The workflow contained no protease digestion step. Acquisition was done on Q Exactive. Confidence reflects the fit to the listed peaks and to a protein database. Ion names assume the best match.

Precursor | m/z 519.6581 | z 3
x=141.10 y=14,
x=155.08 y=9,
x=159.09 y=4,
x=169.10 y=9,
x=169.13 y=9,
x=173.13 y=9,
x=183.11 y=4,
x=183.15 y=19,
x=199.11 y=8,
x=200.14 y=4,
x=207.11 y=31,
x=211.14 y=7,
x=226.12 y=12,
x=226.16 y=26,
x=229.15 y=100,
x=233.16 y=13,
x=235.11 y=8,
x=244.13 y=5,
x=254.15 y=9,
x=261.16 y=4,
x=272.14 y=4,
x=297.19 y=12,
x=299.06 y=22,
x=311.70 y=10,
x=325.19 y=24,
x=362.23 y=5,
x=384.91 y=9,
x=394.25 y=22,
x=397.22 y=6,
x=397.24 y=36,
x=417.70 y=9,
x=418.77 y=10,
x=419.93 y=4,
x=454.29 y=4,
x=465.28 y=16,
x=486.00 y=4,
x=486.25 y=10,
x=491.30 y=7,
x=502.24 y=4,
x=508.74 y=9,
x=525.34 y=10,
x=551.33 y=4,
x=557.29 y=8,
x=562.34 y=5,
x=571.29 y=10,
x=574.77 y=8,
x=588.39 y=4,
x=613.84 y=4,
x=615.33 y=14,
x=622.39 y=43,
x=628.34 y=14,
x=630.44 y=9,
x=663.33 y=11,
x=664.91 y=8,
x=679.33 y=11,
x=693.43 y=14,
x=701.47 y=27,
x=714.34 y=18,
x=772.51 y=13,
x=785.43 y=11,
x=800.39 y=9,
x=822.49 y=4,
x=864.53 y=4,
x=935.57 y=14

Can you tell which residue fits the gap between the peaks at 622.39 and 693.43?
Difference 71.04, in line with alanine (A) (residue mass 71.04).

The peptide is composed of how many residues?
Residue count: 14.

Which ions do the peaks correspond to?
229.15	y2
397.24	y4
525.34	y5
622.39	y6
311.70	y6 2+
693.43	y7
235.11	b2
491.30	b4
864.53	b7
935.57	b8
664.91	b12 2+
211.14	y2-H2O
207.11	a2
297.19	APK internal
394.25	APKP internal

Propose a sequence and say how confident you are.
YAKKIFLAPKPAPL
Certainty: 0.99
Not ruled out: none close